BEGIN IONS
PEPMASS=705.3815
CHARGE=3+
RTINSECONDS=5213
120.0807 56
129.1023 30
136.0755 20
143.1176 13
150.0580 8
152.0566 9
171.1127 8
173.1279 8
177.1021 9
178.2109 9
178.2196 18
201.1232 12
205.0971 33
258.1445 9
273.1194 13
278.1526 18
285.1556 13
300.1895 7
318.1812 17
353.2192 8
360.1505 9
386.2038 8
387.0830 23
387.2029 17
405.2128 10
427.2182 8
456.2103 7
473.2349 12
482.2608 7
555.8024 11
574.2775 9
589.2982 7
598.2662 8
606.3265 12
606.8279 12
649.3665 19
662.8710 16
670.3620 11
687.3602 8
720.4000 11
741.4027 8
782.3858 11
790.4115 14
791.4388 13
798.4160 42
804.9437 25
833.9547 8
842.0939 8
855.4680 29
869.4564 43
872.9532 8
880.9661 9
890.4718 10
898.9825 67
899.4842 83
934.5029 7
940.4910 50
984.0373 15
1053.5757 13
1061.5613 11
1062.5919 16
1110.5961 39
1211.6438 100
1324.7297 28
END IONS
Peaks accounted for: 120.08 -> imm F, 136.08 -> imm Y, 143.12 -> int(GI-CO), 150.06 -> y1, 171.11 -> int(GI), 173.13 -> int(IS-CO), 177.10 -> a2, 201.12 -> int(IS), 205.10 -> b2, 258.14 -> int(GIS), 273.12 -> int(TGN), 278.15 -> y2, 285.16 -> int(GNL), 318.18 -> b3, 360.15 -> int(STGN), 386.20 -> int(TGNL), 387.20 -> b4-H2O, 405.21 -> b4, 555.80 -> y11^2+, 606.33 -> y12^2+, 606.83 -> y12^2+ isotope, 662.87 -> y13^2+, 670.36 -> y5, 741.40 -> y6, 790.41 -> b8, 798.42 -> y7, 804.94 -> y16^2+, 855.47 -> y17^2+, 869.46 -> y8, 890.47 -> y18-NH3^2+, 898.98 -> y18^2+, 899.48 -> y18^2+ isotope, 940.49 -> y9, 984.04 -> y20^2+, 1053.58 -> y10, 1061.56 -> b11, 1110.60 -> y11, 1211.64 -> y12, 1324.73 -> y13
Sequence: FGISTGNLITGLAAGAKTYKM
Confidence: 0.99
Other contenders: -
Chemical formula: C95H156N24O28S
Bonds covered: 16 of 20
Observed mass: 2113.123 Da
Order not shown by the fragments: G6-L8, K17-Y19

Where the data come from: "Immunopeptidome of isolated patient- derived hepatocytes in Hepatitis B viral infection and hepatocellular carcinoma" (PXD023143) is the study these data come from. The biological source of the sample is Homo sapiens. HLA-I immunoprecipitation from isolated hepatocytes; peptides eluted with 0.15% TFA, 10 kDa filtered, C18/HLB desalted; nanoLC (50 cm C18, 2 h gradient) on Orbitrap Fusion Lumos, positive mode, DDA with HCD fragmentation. Experimental condition: extract: HLA-I bound peptides (immunoprecipitation). These peptides were analyzed without prior protease digestion. Fragmentation: HCD; instrument: Orbitrap Fusion Lumos.